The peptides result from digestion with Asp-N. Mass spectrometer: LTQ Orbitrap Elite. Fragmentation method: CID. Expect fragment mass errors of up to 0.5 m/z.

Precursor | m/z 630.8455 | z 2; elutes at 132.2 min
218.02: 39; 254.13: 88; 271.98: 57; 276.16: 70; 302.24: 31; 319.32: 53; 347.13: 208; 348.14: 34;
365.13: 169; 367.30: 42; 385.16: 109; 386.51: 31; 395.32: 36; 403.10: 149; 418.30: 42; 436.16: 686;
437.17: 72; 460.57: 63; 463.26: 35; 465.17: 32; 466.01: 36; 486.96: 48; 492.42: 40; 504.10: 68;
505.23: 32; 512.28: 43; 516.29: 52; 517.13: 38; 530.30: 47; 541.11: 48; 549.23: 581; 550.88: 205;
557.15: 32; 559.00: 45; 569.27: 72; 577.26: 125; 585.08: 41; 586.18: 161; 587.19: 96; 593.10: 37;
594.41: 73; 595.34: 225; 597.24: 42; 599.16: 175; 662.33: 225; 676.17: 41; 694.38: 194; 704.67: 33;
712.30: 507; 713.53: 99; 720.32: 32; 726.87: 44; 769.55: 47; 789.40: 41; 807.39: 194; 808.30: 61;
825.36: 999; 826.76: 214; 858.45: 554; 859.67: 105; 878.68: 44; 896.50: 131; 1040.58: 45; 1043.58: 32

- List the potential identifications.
  DSSLPVLLAFGAA (99%)

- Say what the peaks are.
  218.02 -> y3, 271.98 -> b3-H2O, 347.13 -> y4-H2O, 365.13 -> y4, 385.16 -> b4-H2O, 403.10 -> b4, 436.16 -> y5, 437.17 -> y5 iso1, 549.23 -> y6, 599.16 -> b6, 662.33 -> y7, 694.38 -> b7-H2O, 712.30 -> b7, 807.39 -> b8-H2O, 808.30 -> b8-H2O iso1, 825.36 -> b8, 858.45 -> y9, 896.50 -> b9, 1040.58 -> y11-H2O, 1043.58 -> b10

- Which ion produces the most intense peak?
  At m/z 825.36 the ion is b8, which denotes the first 8 residues (DSSLPVLL), charge 1+.